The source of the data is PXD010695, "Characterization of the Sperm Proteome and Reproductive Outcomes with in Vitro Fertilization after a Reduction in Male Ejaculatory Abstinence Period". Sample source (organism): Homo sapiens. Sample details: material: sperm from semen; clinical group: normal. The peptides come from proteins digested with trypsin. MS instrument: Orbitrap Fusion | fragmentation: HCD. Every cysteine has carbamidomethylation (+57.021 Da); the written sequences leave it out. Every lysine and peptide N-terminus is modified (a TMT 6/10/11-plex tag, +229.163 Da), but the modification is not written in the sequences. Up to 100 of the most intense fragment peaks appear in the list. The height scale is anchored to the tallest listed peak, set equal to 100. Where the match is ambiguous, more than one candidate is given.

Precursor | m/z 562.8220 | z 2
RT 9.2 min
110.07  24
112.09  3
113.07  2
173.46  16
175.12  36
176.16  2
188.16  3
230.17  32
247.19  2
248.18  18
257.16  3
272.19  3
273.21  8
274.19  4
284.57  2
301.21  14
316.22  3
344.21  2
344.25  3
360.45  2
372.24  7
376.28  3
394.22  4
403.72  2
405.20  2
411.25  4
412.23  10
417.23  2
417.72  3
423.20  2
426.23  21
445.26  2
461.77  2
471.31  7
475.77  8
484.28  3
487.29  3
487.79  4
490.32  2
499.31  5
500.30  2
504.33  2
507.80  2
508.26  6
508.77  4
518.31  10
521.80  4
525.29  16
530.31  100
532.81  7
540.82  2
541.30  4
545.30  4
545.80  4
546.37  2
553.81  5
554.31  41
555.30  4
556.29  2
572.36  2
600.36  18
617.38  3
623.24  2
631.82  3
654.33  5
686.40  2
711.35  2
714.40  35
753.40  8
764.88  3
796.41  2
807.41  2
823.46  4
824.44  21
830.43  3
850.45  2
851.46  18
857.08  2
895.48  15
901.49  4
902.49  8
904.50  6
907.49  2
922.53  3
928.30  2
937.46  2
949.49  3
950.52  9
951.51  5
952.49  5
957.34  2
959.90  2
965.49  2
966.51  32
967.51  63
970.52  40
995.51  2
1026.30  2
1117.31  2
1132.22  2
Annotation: 175.12 (y1 +R), 274.19 (y2 +V), 411.25 (y3 +H), 525.29 (y4 +N), 654.33 (y5 +E), 753.40 (y6 +V), 824.44 (y7 +A), 301.21 (b1 +A), 372.24 (b2 +A), 471.31 (b3 +V), 600.36 (b4 +E), 714.40 (b5 +N), 851.46 (b6 +H), 426.23 (b6^2), 950.52 (b7 +V), 475.77 (b7^2), 257.16 (y2-NH3), 394.22 (y3-NH3), 508.26 (y4-NH3), 807.41 (y7-NH3), 417.23 (b6-H2O^2), 417.72 (b6-NH3^2), 273.21 (a1), 344.25 (a2), 572.36 (a4), 686.40 (a5), 823.46 (a6), 922.53 (a7), 553.81 (precursor-H2O^2), 554.31 (precursor-NH3^2), 110.07 (imm. H), 112.09 (imm. R-NH3), 230.17 (cleaved tag)
Interpretation: AAVENHVR
Confidence: 99%
PTMs: only the fixed ones
Calculated monoisotopic mass: 1123.6301 Da
Share of listed intensity explained: 45%
Bond coverage: 7 of 7
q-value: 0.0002
Species: Homo sapiens
Neutral mass: 1123.629 Da